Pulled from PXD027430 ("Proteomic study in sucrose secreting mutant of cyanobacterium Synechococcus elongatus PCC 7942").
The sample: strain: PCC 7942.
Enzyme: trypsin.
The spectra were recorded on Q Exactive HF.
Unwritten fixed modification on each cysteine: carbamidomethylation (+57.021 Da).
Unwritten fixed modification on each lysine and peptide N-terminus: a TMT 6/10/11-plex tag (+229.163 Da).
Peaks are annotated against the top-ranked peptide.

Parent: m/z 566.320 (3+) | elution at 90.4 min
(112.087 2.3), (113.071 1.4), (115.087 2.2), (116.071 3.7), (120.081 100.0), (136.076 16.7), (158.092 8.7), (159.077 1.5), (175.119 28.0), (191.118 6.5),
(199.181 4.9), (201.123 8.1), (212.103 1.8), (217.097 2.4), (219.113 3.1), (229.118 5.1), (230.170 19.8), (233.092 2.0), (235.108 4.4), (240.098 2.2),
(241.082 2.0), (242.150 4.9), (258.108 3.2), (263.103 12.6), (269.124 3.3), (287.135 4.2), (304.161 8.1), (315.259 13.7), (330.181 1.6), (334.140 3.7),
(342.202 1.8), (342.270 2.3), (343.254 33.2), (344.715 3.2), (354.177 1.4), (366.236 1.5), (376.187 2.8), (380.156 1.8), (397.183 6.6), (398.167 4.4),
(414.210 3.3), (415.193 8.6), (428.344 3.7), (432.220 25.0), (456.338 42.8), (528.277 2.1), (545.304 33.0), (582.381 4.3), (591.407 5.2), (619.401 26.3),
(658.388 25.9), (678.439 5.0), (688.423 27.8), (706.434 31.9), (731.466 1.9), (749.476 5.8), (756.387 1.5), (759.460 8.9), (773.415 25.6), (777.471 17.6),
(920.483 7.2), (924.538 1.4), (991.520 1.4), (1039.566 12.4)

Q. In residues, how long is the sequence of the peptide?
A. Residue count: 12.

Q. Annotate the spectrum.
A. {"y1 +R": 175.119, "y2 +E": 304.161, "y3 +Q": 432.220, "y4 +I": 545.304, "y5 +L": 658.388, "y6 +D": 773.415, "y7 +F": 920.483, "y8 +A": 991.520, "b1 +I": 343.254, "b2 +L": 456.338, "b3 +Y": 619.401, "b4 +S": 706.434, "b5 +A": 777.471, "b6 +F": 924.538, "b7 +D": 1039.566, "y1-NH3": 158.092, "y2-NH3": 287.135, "y3-H2O": 414.210, "y3-NH3": 415.193, "y4-NH3": 528.277, "y6-NH3": 756.387, "b4-H2O": 688.423, "b5-H2O": 759.460, "a1": 315.259, "a2": 428.344, "a3": 591.407, "a4": 678.439, "a5": 749.476, "int SA": 159.077, "int AF-CO": 191.118, "int DL-CO": 201.123, "int AF": 219.113, "int DL": 229.118, "int FD-CO": 235.108, "int QE-H2O": 240.098, "int IQ": 242.150, "int QE": 258.108, "int FD": 263.103, "int AFD": 334.140, "int DLI": 342.202, "int FDL": 376.187, "R-NH3 immonium": 112.087, "F immonium": 120.081, "Y immonium": 136.076, "cleaved tag": 230.170}

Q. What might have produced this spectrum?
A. ILYSAFDLIQER (99%)

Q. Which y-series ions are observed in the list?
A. y1, y2, y3, y4, y5, y6, y7 and y8.

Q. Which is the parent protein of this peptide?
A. Small ribosomal subunit protein uS7 (rpsG, Q31PV3), residues 42 to 53.

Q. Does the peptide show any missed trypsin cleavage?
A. No.

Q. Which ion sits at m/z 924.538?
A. The peak at m/z 924.538 is b6: the first 6 residues (ILYSAF), charge 1+.